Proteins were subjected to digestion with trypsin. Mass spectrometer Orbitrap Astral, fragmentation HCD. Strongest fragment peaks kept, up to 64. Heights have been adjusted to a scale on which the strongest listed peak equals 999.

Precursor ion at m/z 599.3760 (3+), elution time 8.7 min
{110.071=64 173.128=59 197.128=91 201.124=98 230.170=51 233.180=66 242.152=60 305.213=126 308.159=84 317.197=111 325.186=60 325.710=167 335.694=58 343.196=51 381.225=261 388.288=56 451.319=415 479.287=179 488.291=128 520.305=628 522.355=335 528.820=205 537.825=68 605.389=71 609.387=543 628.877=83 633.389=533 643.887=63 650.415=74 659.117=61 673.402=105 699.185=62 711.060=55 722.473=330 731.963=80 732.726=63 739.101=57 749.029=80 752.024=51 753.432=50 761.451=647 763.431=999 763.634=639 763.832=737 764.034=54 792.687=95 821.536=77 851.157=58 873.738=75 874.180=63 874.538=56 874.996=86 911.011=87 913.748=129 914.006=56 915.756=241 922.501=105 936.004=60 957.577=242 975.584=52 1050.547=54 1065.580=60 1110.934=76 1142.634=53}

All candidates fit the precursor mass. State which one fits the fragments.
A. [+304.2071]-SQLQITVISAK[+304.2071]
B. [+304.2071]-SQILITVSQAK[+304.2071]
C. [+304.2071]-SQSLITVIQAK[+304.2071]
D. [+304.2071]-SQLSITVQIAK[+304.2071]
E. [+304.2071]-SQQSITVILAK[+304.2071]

Candidate A.

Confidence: secure, 99%
Annotated peaks: {"305.213": "tag ion", "325.186": "internal-QIT-H2O", "343.196": "internal-QIT", "451.319": "y(1)", "520.305": "b(2)", "522.355": "y(2)", "605.389": "a(3)", "609.387": "y(3)", "633.389": "b(3)", "722.473": "y(4)", "761.451": "b(4)", "821.536": "y(5)", "874.538": "b(5)", "957.577": "b(6)-H2O", "975.584": "b(6)"}